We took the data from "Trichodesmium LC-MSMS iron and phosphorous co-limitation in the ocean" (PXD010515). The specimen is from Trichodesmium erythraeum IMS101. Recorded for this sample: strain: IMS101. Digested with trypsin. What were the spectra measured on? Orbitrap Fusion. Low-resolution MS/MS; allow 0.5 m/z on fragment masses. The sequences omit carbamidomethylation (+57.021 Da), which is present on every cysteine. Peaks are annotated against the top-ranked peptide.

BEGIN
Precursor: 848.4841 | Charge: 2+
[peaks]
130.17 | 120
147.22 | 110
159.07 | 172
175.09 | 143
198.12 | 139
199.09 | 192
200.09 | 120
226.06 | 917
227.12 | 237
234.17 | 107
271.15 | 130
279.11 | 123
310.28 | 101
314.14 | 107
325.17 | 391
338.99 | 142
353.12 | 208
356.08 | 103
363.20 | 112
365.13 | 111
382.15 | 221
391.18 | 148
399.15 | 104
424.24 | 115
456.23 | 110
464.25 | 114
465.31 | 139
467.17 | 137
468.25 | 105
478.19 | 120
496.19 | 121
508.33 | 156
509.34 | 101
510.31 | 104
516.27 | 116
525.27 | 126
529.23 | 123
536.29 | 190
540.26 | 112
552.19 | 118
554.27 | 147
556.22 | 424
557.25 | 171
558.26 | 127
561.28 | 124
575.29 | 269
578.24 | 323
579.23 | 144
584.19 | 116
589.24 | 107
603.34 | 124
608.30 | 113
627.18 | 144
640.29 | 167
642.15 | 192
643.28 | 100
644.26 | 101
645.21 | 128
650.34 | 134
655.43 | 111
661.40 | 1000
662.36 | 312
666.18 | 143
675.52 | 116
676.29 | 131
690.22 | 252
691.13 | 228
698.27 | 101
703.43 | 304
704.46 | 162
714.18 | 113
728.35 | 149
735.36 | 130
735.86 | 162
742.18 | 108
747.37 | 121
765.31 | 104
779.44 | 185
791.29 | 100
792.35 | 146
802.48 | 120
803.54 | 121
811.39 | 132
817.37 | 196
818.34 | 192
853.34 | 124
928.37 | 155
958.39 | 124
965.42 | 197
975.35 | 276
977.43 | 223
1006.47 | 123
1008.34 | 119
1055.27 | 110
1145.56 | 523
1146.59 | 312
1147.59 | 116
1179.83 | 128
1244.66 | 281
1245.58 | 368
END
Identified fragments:
imm W: 159.07
a2: 199.09
b2: 227.12
a4: 424.24
y3: 464.25
y4: 578.24
y4 isotope: 579.23
b6: 608.30
b7-18: 703.43
b7-18 isotope: 704.46
y13^2: 735.36
y8-17: 958.39
y8: 975.35
y10: 1145.56
y10 isotope: 1146.59
y11: 1244.66
Proposed peptide: IIPQVGIGNLLNWMK 0.99
Monoisotopic mass: 1694.9542 Da
Error: -0.3 ppm
Bonds covered: 7 of 14
From protein: FAD dependent oxidoreductase (Tery_0494, Q118X4)
Position in protein: 453-467
Species: Trichodesmium erythraeum
Precursor neutral mass: 1694.954 Da